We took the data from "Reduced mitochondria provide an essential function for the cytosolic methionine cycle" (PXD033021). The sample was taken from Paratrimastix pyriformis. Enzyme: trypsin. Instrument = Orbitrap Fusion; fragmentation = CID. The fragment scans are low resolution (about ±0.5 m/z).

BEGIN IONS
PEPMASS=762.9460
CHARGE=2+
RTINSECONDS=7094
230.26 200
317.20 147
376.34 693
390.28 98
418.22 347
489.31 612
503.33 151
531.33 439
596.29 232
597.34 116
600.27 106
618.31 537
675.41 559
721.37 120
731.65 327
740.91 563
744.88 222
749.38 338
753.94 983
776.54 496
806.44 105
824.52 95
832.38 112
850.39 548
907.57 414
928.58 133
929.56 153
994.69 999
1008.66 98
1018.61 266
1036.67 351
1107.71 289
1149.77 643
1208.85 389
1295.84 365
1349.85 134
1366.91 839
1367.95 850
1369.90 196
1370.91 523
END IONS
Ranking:
1. (tmt)-STLSMTWLK(tmt) 0.99
Modified residues: a TMT 6/10/11-plex tag on the N-terminus and a TMT 6/10/11-plex tag on K9; Chemical formula: C64[13C]8H119N13[15N]2O18S; Bond coverage: 8 of 8; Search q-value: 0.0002; From protein: Tenascin (PAPYR_951, A0ABQ8UT77); Protein positions: 74-82; Measured neutral mass: 1523.877 Da; Stretches of unproven order: none
Assigned peaks:
mz,ion
376.34,y1
489.31,y2
675.41,y3
776.54,y4
907.57,y5
994.69,y6
1107.71,y7
1208.85,y8
317.20,b1
418.22,b2
531.33,b3
618.31,b4
749.38,b5
850.39,b6
1036.67,b7
1149.77,b8
600.27,b4-H2O
832.38,b6-H2O
1018.61,b7-H2O
390.28,a2
503.33,a3
721.37,a5
1008.66,a7
753.94,precursor-H2O^2